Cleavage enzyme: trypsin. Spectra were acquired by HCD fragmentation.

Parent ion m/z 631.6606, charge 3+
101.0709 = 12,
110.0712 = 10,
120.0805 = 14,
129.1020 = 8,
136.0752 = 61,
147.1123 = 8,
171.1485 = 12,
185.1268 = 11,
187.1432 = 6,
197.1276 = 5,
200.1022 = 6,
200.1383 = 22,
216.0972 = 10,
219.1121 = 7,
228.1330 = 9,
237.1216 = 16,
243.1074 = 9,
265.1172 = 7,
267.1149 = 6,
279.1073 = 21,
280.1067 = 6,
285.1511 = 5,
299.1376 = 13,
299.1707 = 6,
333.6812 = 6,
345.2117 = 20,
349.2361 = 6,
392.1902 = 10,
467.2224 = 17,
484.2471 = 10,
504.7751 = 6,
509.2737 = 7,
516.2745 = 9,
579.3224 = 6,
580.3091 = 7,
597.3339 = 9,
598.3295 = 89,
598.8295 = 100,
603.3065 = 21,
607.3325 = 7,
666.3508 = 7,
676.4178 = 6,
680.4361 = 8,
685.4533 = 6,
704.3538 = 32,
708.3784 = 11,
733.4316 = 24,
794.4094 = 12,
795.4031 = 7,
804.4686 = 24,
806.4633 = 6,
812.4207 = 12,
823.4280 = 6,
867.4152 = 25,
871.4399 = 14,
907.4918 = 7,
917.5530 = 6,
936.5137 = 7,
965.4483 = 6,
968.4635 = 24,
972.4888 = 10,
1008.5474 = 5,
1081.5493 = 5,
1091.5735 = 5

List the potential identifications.
QALNGLSQLTYTSGNPTK
Match probability: 99%

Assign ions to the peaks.
136.0752	imm(Y)
704.3538	y(7)
867.4152	y(8)
968.4635	y(9)
603.3065	y(6)
345.2117	y(3)
467.2224	b(5)-NH3
794.4094	b(8)-H2O
101.0709	a(1)
812.4207	b(8)
484.2471	b(5)
516.2745	y(5)
597.3339	b(6)
129.1020	y(1)-H2O
147.1123	y(1)
907.4918	b(9)-H2O
580.3091	b(6)-NH3
795.4031	b(8)-NH3
666.3508	b(7)-H2O
299.1707	int. ALN
579.3224	b(6)-H2O
200.1022	b(2)
1081.5493	y(10)
1008.5474	b(10)-H2O

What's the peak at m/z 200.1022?
It is b(2) at m/z 200.1022: the first 2 residues (QA), charge 1+.

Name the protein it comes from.
Uveal autoantigen with coiled-coil domains and ankyrin repeats (UACA, Q9BZF9), residues 1333 to 1350.

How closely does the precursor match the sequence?
Theoretical m/z = 631.6619, thus error = -2.1 ppm.